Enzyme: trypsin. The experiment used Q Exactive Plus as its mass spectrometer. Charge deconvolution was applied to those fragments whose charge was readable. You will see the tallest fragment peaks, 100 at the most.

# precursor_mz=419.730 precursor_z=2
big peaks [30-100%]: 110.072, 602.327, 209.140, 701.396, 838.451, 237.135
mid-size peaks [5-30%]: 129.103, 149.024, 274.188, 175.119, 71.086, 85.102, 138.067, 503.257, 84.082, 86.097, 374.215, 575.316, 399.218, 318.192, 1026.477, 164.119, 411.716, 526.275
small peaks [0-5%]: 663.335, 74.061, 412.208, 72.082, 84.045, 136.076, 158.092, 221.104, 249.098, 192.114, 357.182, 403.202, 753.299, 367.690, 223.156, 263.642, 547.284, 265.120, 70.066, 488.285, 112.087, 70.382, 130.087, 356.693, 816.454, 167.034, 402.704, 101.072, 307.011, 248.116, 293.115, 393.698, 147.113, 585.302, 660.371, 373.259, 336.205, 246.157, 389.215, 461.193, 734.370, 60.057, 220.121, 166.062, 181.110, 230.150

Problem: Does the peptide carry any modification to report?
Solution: The answer is no.

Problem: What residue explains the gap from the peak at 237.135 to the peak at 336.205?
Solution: For a gap of 99.070, the match is valine (V), with residue mass 99.068.

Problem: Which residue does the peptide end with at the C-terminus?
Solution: The residue is arginine (R).

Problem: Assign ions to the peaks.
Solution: 175.119 y(1), 246.157 y(2), 374.215 y(3), 503.257 y(4), 602.327 y(5), 701.396 y(6), 237.135 b(2), 336.205 b(3), 158.092 y(1)-17, 585.302 y(5)-17, 318.192 b(3)-18, 209.140 a(2), 838.451 precursor, 72.082 imm V, 84.045 imm E-18, 101.072 imm Q, 110.072 imm H, 112.087 imm R-17

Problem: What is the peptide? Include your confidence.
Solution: HVVEQAR
P(correct): 99%